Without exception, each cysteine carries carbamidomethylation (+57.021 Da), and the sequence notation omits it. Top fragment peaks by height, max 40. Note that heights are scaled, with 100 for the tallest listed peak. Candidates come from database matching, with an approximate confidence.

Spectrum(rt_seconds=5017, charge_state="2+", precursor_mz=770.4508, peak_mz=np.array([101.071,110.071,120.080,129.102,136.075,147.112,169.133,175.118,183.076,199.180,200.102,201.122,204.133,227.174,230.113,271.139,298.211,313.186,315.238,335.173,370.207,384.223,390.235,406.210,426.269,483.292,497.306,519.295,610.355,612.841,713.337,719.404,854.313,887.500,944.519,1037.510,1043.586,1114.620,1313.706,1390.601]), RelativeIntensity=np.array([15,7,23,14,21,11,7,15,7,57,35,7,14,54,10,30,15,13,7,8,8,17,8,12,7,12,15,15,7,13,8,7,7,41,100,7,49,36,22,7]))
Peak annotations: 147.112 is y1, 204.133 is y2, 335.173 is y3, 406.210 is y4, 519.295 is y5, 719.404 is y7, 887.500 is y9, 944.519 is y10, 1043.586 is y11, 1114.620 is y12, 1313.706 is y14, 227.174 is b2, 298.211 is b3, 426.269 is b4, 497.306 is b5, 129.102 is y1-H2O, 612.841 is y13-H2O^2, 199.180 is a2, 200.102 is int(AQ), 201.122 is int(TV), 271.139 is int(AQA), 313.186 is int(IAQ), 370.207 is int(AQAV), 384.223 is int(IAQA), 101.071 is imm. Q
Call: LIAQAVGPATVLAMGK (99%)
Protein match: Chalcone synthase (AXG93_2121s1030, A0A176WB84)
Neutral mass: 1538.887 Da
Order taken from the database: P8-A9, T10-V11

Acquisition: Sample from Marchantia polymorpha. Experimental condition: run type: fraction series; material: thallus with rhizoids; pooled conditions: Tak-1, Tak-2, Mpfer-1, Mpmri-1; extract: strong cation exchange fractionation; fraction: SCX fraction 8. Proteins were proteolysed with trypsin. Run on Q Exactive Plus, fragmented with HCD.